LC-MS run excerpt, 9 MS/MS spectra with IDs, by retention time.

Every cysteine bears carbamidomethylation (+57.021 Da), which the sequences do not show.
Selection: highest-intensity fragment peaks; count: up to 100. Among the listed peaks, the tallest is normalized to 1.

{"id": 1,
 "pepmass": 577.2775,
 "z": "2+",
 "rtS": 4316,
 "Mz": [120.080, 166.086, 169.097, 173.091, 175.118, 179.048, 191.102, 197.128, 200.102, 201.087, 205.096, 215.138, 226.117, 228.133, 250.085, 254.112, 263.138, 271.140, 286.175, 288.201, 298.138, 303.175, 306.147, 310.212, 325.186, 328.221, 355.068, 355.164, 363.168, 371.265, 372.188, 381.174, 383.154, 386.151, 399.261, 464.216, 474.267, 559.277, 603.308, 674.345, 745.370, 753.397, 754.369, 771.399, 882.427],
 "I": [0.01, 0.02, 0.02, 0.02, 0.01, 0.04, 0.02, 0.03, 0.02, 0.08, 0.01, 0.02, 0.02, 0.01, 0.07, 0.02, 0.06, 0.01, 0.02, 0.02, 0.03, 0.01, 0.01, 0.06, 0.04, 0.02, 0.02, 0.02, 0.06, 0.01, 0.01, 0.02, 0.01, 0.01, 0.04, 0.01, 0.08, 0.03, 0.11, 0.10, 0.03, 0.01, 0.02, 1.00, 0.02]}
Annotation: [(175.12, "y_1 +R"), (288.20, "y_2 +L"), (474.27, "y_4 +GE"), (603.31, "y_5 +E"), (674.35, "y_6 +A"), (771.40, "y_7 +P"), (254.11, "b_3 +(-17.03)-QAA"), (383.15, "b_4 +E"), (753.40, "y_7-H2O"), (754.37, "y_7-NH3"), (882.43, "y_8-H2O"), (226.12, "a_3"), (169.10, "internal PA"), (173.09, "internal AE-CO"), (201.09, "internal AE"), (298.14, "internal AEP")]
Hits:
* (-17.03)-QAAEPAEGELR, confident, 99%

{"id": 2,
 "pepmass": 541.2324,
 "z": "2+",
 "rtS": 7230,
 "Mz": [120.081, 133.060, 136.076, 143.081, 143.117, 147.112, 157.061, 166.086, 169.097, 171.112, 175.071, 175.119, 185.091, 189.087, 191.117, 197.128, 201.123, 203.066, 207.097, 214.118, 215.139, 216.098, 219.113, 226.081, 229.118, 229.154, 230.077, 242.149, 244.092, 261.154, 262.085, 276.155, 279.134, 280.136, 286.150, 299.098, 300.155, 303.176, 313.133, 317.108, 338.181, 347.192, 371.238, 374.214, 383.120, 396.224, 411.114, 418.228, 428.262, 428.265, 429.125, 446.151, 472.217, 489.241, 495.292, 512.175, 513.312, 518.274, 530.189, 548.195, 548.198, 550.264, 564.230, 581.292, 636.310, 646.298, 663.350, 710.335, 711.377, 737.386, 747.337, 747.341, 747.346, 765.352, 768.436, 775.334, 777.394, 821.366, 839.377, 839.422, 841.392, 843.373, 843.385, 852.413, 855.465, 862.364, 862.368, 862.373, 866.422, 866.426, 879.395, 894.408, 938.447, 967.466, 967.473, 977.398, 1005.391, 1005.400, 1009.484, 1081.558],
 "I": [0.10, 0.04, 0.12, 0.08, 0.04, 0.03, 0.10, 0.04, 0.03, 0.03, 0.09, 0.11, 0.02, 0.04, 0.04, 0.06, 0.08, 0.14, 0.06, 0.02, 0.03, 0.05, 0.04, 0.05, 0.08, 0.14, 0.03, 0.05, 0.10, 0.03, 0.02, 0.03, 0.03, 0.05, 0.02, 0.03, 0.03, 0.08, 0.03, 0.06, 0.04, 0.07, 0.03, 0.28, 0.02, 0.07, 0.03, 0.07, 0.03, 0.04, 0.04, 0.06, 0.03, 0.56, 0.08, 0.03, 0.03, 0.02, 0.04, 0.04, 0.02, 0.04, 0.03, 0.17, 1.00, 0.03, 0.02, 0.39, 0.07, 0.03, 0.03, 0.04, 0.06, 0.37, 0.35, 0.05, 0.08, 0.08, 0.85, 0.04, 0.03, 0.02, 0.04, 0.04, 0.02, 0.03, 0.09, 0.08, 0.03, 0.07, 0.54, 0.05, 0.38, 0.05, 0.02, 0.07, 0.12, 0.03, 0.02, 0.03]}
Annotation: [(175.12, "y_1 +R"), (303.18, "y_2 +Q"), (374.21, "y_3 +A"), (489.24, "y_4 +D"), (636.31, "y_5 +F"), (765.35, "y_6 +E"), (879.40, "y_7 +N"), (203.07, "b_2 +SD"), (317.11, "b_3 +N"), (446.15, "b_4 +E"), (286.15, "y_2-NH3"), (472.22, "y_4-NH3"), (747.34, "y_6-H2O"), (862.37, "y_7-NH3"), (977.40, "y_8-NH3"), (299.10, "b_3-H2O"), (429.13, "b_4-NH3"), (175.07, "a_2"), (120.08, "immonium F")]
Hits:
* SDNEFDAQR, confident, 99%

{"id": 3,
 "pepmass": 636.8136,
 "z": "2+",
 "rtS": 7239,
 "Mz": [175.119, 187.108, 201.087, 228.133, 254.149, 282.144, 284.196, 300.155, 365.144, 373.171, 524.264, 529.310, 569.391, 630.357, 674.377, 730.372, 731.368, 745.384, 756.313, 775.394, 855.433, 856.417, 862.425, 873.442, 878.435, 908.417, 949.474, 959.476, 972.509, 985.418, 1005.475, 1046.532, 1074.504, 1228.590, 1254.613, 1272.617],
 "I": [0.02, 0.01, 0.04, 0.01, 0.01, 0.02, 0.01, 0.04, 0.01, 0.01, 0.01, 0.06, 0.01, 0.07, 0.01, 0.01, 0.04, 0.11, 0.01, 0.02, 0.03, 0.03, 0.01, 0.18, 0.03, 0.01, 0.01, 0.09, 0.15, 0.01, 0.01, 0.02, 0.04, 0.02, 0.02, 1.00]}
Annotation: [(175.12, "y_1 +R"), (775.39, "y_6"), (1005.48, "y_8 +TE"), (756.31, "b_6"), (985.42, "b_8 +TQ"), (1272.62, "precursor")]
Hits:
* (-17.03)-QRTEEETQIR, probable, 90%

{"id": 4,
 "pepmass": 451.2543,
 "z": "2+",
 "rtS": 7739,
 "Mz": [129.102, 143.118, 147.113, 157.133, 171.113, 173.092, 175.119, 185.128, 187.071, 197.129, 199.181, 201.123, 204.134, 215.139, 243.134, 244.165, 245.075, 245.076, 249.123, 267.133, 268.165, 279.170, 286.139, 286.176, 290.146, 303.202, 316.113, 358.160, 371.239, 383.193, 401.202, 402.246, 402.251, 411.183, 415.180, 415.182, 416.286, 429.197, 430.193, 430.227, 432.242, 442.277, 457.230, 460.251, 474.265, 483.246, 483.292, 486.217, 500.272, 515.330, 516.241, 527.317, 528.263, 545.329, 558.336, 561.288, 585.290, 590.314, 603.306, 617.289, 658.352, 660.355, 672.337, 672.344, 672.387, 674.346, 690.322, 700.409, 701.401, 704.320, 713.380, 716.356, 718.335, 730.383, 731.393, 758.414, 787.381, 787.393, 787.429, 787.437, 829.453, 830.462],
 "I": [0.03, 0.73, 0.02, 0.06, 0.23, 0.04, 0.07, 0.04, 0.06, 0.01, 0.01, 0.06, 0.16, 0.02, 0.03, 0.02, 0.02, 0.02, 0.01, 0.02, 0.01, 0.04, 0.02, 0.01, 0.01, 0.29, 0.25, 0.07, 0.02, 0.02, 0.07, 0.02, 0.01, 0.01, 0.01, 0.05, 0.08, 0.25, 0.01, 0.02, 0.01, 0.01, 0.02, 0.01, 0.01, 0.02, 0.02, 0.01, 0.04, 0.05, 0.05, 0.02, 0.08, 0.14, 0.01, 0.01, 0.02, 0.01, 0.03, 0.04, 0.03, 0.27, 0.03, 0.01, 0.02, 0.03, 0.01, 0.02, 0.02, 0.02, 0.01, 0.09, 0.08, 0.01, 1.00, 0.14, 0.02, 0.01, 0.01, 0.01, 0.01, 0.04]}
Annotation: [(147.11, "y_1 +K"), (204.13, "y_2 +G"), (303.20, "y_3 +V"), (416.29, "y_4 +I"), (545.33, "y_5 +E"), (660.36, "y_6 +D"), (731.39, "y_7 +A"), (830.46, "y_8 +V"), (171.11, "b_2 +AV"), (486.22, "b_5 +ADE"), (129.10, "y_1-H2O"), (286.18, "y_3-NH3"), (527.32, "y_5-H2O"), (713.38, "y_7-H2O"), (143.12, "a_2"), (187.07, "internal AD"), (215.14, "internal EI-CO"), (243.13, "internal EI"), (245.08, "internal DE"), (286.14, "internal VAD"), (316.11, "internal ADE"), (358.16, "internal DEI"), (415.18, "internal VADE"), (429.20, "internal ADEI"), (457.23, "internal DEIV")]
Hits:
* AVADEIVGK, confident, 99%

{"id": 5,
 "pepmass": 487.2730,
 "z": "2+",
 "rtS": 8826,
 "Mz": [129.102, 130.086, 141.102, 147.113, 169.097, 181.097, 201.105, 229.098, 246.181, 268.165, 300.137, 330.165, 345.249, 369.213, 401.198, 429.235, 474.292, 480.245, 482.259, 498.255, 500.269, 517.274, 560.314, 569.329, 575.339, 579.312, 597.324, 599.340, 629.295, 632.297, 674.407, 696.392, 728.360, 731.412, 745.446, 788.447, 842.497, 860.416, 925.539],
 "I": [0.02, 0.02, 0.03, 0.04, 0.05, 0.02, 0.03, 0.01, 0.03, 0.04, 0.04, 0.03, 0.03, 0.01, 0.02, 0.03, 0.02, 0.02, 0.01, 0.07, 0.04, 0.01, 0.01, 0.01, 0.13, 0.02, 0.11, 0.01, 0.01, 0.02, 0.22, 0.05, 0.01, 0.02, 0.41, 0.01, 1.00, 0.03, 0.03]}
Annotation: [(147.11, "y_1 +K"), (246.18, "y_2 +V"), (345.25, "y_3 +V"), (474.29, "y_4 +E"), (575.34, "y_5 +T"), (674.41, "y_6 +V"), (745.45, "y_7 +A"), (842.50, "y_8 +P"), (229.10, "b_2 +MP"), (300.14, "b_3 +A"), (629.30, "b_6 +VTE"), (728.36, "b_7 +V"), (129.10, "y_1-H2O"), (130.09, "y_1-NH3"), (201.11, "a_2"), (141.10, "internal PA-CO"), (169.10, "internal PA"), (268.17, "internal PAV"), (330.17, "internal VTE"), (369.21, "internal PAVT"), (429.24, "internal VTEV"), (498.26, "internal PAVTE"), (597.32, "internal PAVTEV")]
Hits:
* MPAVTEVVK, confident, 99%

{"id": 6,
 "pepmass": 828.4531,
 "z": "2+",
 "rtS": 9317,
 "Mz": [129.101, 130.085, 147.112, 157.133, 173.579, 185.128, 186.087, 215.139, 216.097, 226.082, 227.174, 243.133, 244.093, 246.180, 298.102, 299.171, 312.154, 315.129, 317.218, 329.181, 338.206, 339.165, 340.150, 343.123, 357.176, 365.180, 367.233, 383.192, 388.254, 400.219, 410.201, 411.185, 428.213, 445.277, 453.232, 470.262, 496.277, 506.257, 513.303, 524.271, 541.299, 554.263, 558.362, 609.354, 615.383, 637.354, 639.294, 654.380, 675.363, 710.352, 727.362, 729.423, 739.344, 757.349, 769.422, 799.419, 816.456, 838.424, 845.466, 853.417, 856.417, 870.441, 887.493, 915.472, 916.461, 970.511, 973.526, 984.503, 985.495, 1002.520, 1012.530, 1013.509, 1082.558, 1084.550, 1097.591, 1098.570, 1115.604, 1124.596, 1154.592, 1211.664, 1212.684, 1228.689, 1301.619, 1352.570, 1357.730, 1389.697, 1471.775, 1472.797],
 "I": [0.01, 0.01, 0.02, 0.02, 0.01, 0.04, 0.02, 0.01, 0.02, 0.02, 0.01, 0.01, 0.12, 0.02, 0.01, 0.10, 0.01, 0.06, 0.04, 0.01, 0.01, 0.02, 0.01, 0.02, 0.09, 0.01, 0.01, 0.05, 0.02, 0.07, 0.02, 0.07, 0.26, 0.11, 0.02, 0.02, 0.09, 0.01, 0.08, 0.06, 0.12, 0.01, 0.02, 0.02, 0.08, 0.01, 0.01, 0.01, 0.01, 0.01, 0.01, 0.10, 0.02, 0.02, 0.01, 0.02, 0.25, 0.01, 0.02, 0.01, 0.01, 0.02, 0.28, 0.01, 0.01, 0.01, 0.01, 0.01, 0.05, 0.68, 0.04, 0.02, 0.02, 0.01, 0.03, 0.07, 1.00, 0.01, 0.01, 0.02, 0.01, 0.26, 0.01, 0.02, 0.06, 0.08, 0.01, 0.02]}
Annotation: [(147.11, "y_1 +K"), (246.18, "y_2 +V"), (317.22, "y_3 +A"), (388.25, "y_4 +A"), (445.28, "y_5 +G"), (558.36, "y_6 +L"), (615.38, "y_7 +G"), (729.42, "y_8 +N"), (816.46, "y_9 +S"), (887.49, "y_10 +A"), (1002.52, "y_11 +D"), (1115.60, "y_12 +L"), (1228.69, "y_13 +I"), (1357.73, "y_14 +E"), (1471.78, "y_15 +N"), (185.13, "b_2 +LA"), (299.17, "b_3 +N"), (428.21, "b_4 +E"), (541.30, "b_5 +I"), (654.38, "b_6 +L"), (129.10, "y_1-H2O"), (130.09, "y_1-NH3"), (400.22, "y_9-NH3++"), (984.50, "y_11-H2O"), (985.50, "y_11-NH3"), (1097.59, "y_12-H2O"), (1098.57, "y_12-NH3"), (1211.66, "y_13-NH3"), (410.20, "b_4-H2O"), (411.19, "b_4-NH3"), (524.27, "b_5-NH3"), (637.35, "b_6-NH3"), (157.13, "a_2"), (513.30, "a_5"), (186.09, "internal AN"), (215.14, "internal EI-CO"), (216.10, "internal NE-CO"), (226.08, "internal NE-H2O"), (227.17, "internal IL"), (243.13, "internal EI"), (244.09, "internal NE"), (315.13, "internal ANE"), (339.17, "internal NEI-H2O"), (357.18, "internal NEI"), (470.26, "internal NEIL")]
Hits:
* LANEILDASNGLGAAVK, confident, 99%

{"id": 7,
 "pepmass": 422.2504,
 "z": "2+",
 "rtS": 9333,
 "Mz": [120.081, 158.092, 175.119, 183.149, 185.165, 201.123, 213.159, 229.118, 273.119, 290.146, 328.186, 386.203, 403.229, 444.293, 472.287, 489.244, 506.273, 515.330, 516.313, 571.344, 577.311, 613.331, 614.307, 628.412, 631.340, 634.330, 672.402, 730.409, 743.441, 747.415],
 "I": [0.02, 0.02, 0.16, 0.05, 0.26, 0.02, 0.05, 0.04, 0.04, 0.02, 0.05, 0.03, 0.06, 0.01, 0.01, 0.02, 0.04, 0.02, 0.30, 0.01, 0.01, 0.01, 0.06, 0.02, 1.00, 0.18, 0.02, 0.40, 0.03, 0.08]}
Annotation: [(175.12, "y_1 +R"), (290.15, "y_2 +D"), (403.23, "y_3 +I"), (516.31, "y_4 +L"), (631.34, "y_5 +D"), (730.41, "y_6 +V"), (213.16, "b_2 +IV"), (328.19, "b_3 +D"), (158.09, "y_1-NH3"), (273.12, "y_2-NH3"), (386.20, "y_3-NH3"), (613.33, "y_5-H2O"), (185.17, "a_2"), (201.12, "internal DL-CO"), (229.12, "internal DL")]
Hits:
* IVDLIDR, confident, 99%

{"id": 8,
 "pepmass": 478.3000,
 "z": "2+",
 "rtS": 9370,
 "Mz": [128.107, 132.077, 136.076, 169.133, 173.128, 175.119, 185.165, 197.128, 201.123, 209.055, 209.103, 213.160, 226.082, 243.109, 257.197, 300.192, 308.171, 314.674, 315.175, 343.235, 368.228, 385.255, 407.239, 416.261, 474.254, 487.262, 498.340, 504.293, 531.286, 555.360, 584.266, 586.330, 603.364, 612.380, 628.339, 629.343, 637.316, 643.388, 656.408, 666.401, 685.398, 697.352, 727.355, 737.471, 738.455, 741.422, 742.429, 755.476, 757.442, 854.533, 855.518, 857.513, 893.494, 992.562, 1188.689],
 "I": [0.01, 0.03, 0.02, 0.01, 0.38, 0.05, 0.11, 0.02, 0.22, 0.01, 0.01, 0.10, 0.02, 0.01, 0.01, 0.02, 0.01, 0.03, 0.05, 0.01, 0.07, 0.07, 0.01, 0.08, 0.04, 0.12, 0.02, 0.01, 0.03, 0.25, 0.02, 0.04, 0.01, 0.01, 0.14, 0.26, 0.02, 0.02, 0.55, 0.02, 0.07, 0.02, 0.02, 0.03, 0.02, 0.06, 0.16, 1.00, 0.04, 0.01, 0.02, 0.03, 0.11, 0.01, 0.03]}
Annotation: [(175.12, "y_1 +R"), (385.26, "y_3 +PL"), (498.34, "y_4 +L"), (555.36, "y_5 +G"), (656.41, "y_6 +T"), (755.48, "y_7 +V"), (201.12, "b_2 +TV"), (300.19, "b_3 +V"), (368.23, "y_3-NH3"), (737.47, "y_7-H2O"), (738.46, "y_7-NH3"), (173.13, "a_2")]
Hits:
* TVVTGLPLR, confident, 99%

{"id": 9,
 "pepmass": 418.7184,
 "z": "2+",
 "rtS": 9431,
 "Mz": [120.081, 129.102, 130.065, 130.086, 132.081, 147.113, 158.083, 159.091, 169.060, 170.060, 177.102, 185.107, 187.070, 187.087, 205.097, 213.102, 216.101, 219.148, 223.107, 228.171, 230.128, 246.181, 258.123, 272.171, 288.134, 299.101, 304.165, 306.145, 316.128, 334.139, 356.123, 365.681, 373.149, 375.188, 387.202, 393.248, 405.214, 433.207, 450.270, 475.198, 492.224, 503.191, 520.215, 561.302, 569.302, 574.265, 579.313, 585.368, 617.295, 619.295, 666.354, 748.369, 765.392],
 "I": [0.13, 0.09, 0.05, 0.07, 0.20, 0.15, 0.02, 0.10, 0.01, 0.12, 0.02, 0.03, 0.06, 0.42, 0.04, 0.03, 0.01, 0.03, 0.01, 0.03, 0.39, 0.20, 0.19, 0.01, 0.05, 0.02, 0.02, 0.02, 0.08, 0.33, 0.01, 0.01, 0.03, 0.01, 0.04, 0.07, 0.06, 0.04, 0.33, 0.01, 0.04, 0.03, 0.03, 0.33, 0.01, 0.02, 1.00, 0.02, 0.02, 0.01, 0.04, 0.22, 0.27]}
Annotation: [(147.11, "y_1 +K"), (246.18, "y_2 +V"), (393.25, "y_3 +F"), (450.27, "y_4 +G"), (579.31, "y_5 +E"), (765.39, "y_6 +W"), (258.12, "b_2 +AW"), (129.10, "y_1-H2O"), (130.09, "y_1-NH3"), (228.17, "y_2-H2O"), (561.30, "y_5-H2O"), (748.37, "y_6-NH3"), (230.13, "a_2"), (169.06, "internal EG-H2O"), (177.10, "internal GF-CO"), (187.07, "internal EG"), (205.10, "internal GF"), (288.13, "internal WE-CO"), (304.17, "internal GFV"), (316.13, "internal WE"), (334.14, "internal EGF"), (373.15, "internal WEG"), (433.21, "internal EGFV"), (520.22, "internal WEGF"), (120.08, "immonium F"), (159.09, "immonium W")]
Hits:
* AWEGFVK, confident, 99%

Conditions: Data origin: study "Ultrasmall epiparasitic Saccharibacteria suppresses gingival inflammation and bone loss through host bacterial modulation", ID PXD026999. Sample organism: Schaalia odontolytica. Sample details: material: cell wall; medium: brain heart infusion (BHI) broth; time: 24 h growth; extract: mutanolysin-released cell wall proteins. Digestion of the proteins employed trypsin. Recorded on Orbitrap Fusion.